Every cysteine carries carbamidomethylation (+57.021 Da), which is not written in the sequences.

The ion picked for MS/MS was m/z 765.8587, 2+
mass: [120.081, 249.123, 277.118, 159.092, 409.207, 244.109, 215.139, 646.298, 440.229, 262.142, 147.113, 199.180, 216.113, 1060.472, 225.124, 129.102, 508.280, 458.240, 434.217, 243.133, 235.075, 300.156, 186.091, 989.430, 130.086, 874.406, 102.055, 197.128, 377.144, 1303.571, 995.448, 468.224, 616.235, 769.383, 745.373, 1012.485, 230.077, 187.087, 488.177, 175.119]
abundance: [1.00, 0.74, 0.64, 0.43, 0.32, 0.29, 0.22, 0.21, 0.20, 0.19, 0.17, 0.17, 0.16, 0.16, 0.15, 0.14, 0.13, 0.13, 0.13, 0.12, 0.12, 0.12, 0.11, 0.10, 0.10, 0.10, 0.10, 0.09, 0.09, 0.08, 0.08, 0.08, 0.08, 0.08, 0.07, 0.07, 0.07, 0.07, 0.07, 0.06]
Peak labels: y1+ 147.113, y2+ 262.142, y3+ 409.207, y4+ 508.280, y6+ 769.383, y8+ 1012.485, b2+ 277.118, y1-H2O+ 129.102, y1-NH3+ 130.086, y8-NH3+ 995.448, a2+ 249.123, int. EL-CO 215.139, int. EL-H2O 225.124, int. DN 230.077, int. EL 243.133, int. DNF 377.144, imm E 102.055, imm F 120.081
Possible identities:
1. FELEQDNFVFDK - high, 99%
Modifications: none
Elemental formula: C71H99N15O23
Precursor mass error: -0.6 ppm
Matched intensity: 59%
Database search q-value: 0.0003
Species: Phaeodactylum tricornutum
Measured neutral mass: 1529.703 Da

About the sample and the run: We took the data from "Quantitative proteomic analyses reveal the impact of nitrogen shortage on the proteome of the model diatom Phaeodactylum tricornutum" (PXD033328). Organism of origin: Phaeodactylum tricornutum. The study provides a reference proteome of the model diatom Phaeodactylum tricornutum under nitrogen shortage. Cells were grown for 7 days in triplicate flasks in nitrogen-rich (10N10P) or nitrate-free (00N10P) artificial seawater medium, and proteomes were compared by label-free quantitative proteomics. Sample conditions: strain: Pt1 CCMP2561; material: cells; time: 7 days. The digesting enzyme was trypsin. Spectra were acquired by HCD fragmentation; the instrument was Q Exactive HF.